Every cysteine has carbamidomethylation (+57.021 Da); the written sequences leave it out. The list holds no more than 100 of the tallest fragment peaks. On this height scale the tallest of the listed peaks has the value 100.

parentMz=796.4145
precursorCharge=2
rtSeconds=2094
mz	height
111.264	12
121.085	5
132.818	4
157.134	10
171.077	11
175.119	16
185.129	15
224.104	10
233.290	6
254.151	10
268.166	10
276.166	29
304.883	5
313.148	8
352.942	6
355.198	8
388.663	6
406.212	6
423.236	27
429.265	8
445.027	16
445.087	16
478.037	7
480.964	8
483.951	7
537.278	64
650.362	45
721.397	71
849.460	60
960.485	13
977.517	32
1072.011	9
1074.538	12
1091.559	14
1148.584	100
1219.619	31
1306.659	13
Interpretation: LATSAGNQQALNFTR - almost certain, 99%
Modifications: none; Calculated mass: 1590.8114 Da; Error: +1.9 ppm; Explained intensity: 79%; Backbone bonds with an ion: 13 of 14; From protein: A-kinase anchor protein 13 (AKAP13, Q12802); Species: Homo sapiens
Fragment annotation: 157.134 -> a2, 175.119 -> y1, 185.129 -> b2, 268.166 -> b3-H2O, 276.166 -> y2, 355.198 -> b4-H2O, 406.212 -> y3-NH3, 423.236 -> y3, 537.278 -> y4, 650.362 -> y5, 721.397 -> y6, 849.460 -> y7, 960.485 -> y8-NH3, 977.517 -> y8, 1074.538 -> y9-NH3, 1091.559 -> y9, 1148.584 -> y10, 1219.619 -> y11, 1306.659 -> y12

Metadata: In terms of species, the sample is from Homo sapiens. Tandem mass spectra were obtained by HCD.